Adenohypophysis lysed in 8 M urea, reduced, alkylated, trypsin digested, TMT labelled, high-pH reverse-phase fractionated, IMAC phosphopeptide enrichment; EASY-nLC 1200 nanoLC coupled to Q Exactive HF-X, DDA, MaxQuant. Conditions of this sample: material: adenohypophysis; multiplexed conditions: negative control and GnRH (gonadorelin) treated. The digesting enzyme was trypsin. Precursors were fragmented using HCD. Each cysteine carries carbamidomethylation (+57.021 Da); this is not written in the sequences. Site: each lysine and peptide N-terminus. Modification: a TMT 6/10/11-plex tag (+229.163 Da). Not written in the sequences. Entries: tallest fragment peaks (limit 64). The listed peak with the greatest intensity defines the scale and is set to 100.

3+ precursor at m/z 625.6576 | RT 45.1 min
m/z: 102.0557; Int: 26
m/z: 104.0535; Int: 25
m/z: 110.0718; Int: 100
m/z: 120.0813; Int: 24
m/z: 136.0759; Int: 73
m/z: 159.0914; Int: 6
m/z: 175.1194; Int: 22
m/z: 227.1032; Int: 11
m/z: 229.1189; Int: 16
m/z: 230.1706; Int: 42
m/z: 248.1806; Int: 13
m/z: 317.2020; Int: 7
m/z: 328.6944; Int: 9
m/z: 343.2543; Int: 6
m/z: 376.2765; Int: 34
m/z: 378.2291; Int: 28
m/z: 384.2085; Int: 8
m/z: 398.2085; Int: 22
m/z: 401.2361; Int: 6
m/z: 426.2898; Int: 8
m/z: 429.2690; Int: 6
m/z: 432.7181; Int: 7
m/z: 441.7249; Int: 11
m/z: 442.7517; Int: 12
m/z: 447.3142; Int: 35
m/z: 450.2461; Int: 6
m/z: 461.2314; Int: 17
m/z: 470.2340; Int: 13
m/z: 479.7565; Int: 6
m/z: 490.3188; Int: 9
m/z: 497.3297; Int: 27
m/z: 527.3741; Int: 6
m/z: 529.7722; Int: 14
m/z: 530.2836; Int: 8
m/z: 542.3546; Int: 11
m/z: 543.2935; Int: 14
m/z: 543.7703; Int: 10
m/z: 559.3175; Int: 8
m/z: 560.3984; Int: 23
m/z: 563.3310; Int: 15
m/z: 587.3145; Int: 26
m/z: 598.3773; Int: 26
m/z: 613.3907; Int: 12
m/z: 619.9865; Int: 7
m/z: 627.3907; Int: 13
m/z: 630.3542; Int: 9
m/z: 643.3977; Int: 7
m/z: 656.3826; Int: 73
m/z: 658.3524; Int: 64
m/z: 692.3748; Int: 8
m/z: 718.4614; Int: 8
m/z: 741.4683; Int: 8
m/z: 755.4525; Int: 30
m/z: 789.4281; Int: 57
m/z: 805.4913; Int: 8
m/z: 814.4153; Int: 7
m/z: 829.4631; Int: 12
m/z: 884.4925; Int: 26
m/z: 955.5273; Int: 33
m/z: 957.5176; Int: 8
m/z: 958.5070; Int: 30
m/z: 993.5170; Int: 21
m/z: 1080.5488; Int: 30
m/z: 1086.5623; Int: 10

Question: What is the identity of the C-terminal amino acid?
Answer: Arginine, written R.

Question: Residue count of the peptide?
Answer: Its length is 15 residues.

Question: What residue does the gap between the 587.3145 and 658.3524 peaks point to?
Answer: The observed gap, 71.0379, agrees with the residue mass of alanine (A), 71.0371.

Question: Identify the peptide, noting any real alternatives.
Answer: {"GNWAHSGFPEIAFGR": "confident, 99%"}

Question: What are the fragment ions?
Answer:
imm. E 102.0557
imm. H 110.0718
imm. F 120.0813
imm. W 159.0914
y1 175.1194
intact tag 230.1706
b2-17 384.2085
b5^2 398.2085
b2 401.2361
b6-18^2 432.7181
b6^2 441.7249
y4 450.2461
b7-18^2 461.2314
b7^2 470.2340
b8^2 543.7703
a3 559.3175
y5 563.3310
b3 587.3145
parent-17^3 619.9865
a4 630.3542
b4 658.3524
y6 692.3748
y7 789.4281
y9 993.5170
y10 1080.5488

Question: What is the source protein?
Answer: DNA mismatch repair protein (Msh6, D4A0U9), residues 536 to 550.